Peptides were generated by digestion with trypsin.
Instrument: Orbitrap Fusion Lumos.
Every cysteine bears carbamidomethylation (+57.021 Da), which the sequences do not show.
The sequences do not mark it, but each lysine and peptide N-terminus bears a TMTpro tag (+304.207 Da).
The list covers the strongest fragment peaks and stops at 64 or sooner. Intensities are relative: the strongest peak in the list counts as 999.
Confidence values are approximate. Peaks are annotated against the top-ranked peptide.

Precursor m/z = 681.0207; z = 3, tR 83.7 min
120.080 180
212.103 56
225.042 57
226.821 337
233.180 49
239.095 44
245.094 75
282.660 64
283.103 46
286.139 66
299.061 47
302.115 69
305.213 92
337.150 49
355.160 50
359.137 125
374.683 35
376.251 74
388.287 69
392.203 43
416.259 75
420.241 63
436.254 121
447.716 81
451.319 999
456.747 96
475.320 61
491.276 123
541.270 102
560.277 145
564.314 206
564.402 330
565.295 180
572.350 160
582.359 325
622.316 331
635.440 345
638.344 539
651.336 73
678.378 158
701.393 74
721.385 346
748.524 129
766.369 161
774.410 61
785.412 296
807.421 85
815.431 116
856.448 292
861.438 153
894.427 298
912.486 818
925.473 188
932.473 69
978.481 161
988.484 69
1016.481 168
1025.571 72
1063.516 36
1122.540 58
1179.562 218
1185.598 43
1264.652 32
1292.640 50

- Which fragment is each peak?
  120.080 Imm-F, 286.139 internal-EGV, 305.213 cleaved tag, 376.251 b1, 416.259 y4, 456.747 y9²⁺, 572.350 y6, 638.344 b3, 701.393 y7, 785.412 b4, 815.431 y8, 856.448 b5, 912.486 y9, 988.484 a6, 1016.481 b6, 1025.571 y10, 1185.598 y11

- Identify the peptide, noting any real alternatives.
  AFDFACLPNEGVGLAR
Conf.: 98%
Could also be: n/a
Likely interfering peptide: MQSDQLDGLIALK/3 at m/z 680.73, with 451.319 y1, 564.314 b2, 564.402 y2, 635.440 y3, 748.524 y4, 766.369 b4, 894.427 b5, 1122.540 b7, 1179.562 b8, 1292.640 b9